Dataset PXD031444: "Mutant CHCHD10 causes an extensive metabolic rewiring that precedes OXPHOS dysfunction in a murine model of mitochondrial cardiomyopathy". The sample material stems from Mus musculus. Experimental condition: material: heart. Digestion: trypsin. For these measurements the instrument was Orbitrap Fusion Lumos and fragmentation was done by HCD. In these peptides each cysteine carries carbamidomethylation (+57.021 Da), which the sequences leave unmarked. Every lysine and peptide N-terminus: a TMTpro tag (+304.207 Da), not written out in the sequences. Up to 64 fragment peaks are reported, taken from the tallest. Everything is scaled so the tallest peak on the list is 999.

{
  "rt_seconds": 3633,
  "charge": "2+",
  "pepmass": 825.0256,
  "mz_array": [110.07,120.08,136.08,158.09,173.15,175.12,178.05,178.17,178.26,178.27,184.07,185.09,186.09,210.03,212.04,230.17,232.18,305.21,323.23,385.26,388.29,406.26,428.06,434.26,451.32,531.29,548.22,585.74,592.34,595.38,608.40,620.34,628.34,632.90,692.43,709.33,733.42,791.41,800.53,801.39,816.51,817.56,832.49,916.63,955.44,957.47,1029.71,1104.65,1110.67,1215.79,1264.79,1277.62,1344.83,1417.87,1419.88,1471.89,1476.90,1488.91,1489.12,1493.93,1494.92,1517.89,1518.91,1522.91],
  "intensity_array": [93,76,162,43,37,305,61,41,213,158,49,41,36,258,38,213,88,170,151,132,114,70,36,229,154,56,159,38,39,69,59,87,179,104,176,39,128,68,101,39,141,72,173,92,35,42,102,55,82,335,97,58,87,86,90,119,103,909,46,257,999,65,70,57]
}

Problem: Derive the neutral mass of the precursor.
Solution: 1648.037 Da, which is the difference m/z − 1.00728 multiplied by 2.

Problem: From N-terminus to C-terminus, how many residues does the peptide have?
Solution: 8 residues long.

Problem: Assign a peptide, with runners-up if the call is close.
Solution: EWLVKPIR
Reliability: near certain

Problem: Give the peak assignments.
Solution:
ion	m/z
y1-NH3	158.09
y1	175.12
intact tag	305.21
y3	385.26
a1	406.26
b1	434.26
a2	592.34
y7²⁺	608.40
b2	620.34
b5²⁺	632.90
b3	733.42
y4-NH3	800.53
p-NH3²⁺	816.51
y4	817.56
b4	832.49
y5	916.63
y6	1029.71
y7	1215.79
b5	1264.79

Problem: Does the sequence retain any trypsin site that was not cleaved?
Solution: No site was missed.

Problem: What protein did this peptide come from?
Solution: Titin (Ttn, A2ASS6), residues 13095 to 13102.